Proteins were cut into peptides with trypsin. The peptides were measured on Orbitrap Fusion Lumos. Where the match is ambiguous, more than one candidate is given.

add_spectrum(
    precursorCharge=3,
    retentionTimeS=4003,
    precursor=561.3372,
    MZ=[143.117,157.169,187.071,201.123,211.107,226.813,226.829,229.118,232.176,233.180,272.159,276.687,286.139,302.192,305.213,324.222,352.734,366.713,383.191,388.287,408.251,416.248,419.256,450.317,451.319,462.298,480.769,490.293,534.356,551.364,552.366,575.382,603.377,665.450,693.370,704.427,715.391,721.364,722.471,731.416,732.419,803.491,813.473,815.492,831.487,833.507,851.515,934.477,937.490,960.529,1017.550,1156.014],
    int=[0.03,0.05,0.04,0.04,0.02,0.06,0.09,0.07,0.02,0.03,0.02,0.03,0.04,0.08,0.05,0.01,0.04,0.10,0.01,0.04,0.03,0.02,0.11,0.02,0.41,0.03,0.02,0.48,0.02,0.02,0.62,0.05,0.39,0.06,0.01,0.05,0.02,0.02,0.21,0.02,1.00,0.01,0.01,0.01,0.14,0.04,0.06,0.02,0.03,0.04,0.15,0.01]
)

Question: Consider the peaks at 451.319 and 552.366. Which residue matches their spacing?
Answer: Subtraction gives 101.047, which matches the residue mass of threonine (T) (101.048).

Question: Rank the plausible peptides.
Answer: [TMTpro]-NALEVEGLTK[TMTpro]
Chance of being right: 0.99

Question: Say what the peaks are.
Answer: 187.071 -> int(EG), 201.123 -> int(EV-CO), 211.107 -> int(EV-H2O), 229.118 -> int(EV), 272.159 -> int(GLT), 276.687 -> y2++, 286.139 -> int(VEG), 305.213 -> whole tag, 324.222 -> y3-H2O++, 352.734 -> y4-H2O++, 419.256 -> b1, 451.319 -> y1, 462.298 -> a2, 490.293 -> b2, 534.356 -> y2-H2O, 552.366 -> y2, 575.382 -> a3, 603.377 -> b3, 665.450 -> y3, 704.427 -> a4, 715.391 -> b4-NH3, 722.471 -> y4, 732.419 -> b4, 803.491 -> a5, 813.473 -> b5-H2O, 831.487 -> b5, 833.507 -> y5-H2O, 851.515 -> y5, 960.529 -> b6, 1017.550 -> b7

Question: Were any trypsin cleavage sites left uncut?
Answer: No missed sites.